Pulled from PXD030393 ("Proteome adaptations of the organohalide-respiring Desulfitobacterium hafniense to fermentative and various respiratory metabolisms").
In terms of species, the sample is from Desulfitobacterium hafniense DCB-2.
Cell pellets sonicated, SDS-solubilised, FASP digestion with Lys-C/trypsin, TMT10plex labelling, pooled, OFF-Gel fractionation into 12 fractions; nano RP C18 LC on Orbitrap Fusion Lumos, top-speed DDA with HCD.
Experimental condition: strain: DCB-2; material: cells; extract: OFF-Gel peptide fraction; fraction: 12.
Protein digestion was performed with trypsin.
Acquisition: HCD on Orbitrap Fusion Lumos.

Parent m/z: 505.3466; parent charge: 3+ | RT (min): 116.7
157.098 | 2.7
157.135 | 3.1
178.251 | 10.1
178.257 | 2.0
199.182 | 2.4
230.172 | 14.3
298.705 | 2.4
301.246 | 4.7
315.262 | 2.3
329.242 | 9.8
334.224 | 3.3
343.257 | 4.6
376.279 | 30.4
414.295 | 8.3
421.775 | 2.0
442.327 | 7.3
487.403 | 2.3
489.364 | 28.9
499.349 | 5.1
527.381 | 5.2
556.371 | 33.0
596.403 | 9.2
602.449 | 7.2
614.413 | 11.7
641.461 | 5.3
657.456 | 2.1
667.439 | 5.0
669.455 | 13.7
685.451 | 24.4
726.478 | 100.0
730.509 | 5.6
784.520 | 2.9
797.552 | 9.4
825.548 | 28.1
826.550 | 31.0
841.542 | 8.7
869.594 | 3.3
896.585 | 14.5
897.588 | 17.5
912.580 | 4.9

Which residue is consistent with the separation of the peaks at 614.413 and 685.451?
The residue matching the gap of 71.038 is alanine (A), residue mass 71.037.

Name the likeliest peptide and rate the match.
(tmt)-LALSAVGALIK(tmt)
Confidence: very strong, 99%
Runners-up: none close

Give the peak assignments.
230.17 [whole tag], 315.26 [a1], 343.26 [b1], 376.28 [y1], 414.30 [b2], 489.36 [y2], 527.38 [b3], 596.40 [b4-H2O], 602.45 [y3], 614.41 [b4], 657.46 [a5], 667.44 [b5-H2O], 685.45 [b5], 730.51 [y5], 784.52 [b6], 841.54 [b7], 912.58 [b8]

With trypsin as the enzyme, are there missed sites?
The peptide contains none.

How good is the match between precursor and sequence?
Using the theoretical m/z of 505.3409, one obtains an error of +11.3 ppm.